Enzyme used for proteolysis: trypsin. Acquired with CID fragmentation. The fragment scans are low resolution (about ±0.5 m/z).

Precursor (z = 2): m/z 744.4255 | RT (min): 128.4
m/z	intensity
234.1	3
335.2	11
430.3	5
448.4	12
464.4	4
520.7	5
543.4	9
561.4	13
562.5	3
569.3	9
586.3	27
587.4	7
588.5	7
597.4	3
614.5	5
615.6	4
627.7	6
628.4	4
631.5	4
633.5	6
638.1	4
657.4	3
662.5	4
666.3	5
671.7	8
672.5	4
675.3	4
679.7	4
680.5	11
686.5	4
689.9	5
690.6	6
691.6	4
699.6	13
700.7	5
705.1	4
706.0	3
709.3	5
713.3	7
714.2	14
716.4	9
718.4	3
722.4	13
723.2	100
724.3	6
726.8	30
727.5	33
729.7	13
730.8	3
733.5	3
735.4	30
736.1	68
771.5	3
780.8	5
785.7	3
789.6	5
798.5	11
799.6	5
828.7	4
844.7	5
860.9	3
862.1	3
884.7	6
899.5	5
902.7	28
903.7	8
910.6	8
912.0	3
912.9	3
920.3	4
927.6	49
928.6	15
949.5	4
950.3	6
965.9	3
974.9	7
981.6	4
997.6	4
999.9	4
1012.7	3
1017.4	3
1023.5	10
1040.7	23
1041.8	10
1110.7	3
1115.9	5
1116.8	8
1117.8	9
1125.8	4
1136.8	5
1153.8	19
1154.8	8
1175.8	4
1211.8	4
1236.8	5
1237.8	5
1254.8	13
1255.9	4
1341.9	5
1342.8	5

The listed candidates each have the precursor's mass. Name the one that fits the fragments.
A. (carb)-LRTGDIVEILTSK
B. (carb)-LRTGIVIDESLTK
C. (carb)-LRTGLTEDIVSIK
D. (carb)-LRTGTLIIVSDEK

Option: A; peptide: (carb)-LRTGDIVEILTSK.

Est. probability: 0.85
Fragment matches:
m/z 927.6: b8
m/z 735.4: parent-H2O++
m/z 902.7: y8
m/z 586.3: b5
m/z 1040.7: b9
m/z 1153.8: b10
m/z 928.6: b8 iso1
m/z 561.4: y5
m/z 1254.8: b11
m/z 448.4: y4
m/z 798.5: b7
m/z 335.2: y3
m/z 1041.8: b9 iso1
m/z 569.3: b5-NH3
m/z 543.4: y5-H2O
m/z 671.7: b12++
m/z 903.7: y8 iso1
m/z 1154.8: b10 iso1
m/z 587.4: b5 iso1
m/z 884.7: y8-H2O
m/z 799.6: b7 iso1
m/z 1236.8: b11-H2O
m/z 1341.9: b12
m/z 1342.8: b12 iso1
m/z 1136.8: b10-NH3
m/z 430.3: y4-H2O
m/z 1175.8: y11
m/z 1255.9: b11 iso1
m/z 1012.7: a9
m/z 771.5: y7-H2O
m/z 562.5: y5 iso1